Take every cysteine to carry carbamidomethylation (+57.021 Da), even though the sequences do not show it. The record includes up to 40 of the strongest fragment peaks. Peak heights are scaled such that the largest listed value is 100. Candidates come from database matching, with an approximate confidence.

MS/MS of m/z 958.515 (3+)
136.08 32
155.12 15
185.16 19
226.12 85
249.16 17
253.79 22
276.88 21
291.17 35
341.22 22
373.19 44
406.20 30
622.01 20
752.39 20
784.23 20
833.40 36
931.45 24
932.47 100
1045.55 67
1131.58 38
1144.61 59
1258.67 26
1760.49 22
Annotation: 291.17 is y3+, 833.40 is y8+, 932.47 is y9+, 1045.55 is y10+, 1144.61 is y11+, 406.20 is b3+, 1131.58 is b10+, 249.16 is a2+, 226.12 is internal PQ, 373.19 is internal PQF, 136.08 is imm Y
Candidates:
  YLEEAAQVNLPQFLLVLVNELADGSK (confidence 90%)
Calculated monoisotopic mass: 2872.5222 Da
Matched intensity: 70%
Bonds covered: 7 of 25
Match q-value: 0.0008
Protein match: Importin N-terminal domain-containing protein (NEMVEDRAFT_v1g182805, A7RWP4)
Taxon: Nematostella vectensis
Residues the ladder does not order: Y1-E3, E4-L10, P11-L15, N19-D23, G24-K26

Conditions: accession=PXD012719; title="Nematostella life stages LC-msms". organism=Nematostella vectensis. Enzymatic digestion was performed using trypsin. Instrument: Q Exactive. Processing: isotope clusters collapsed and converted to charge 1; other peaks left as measured.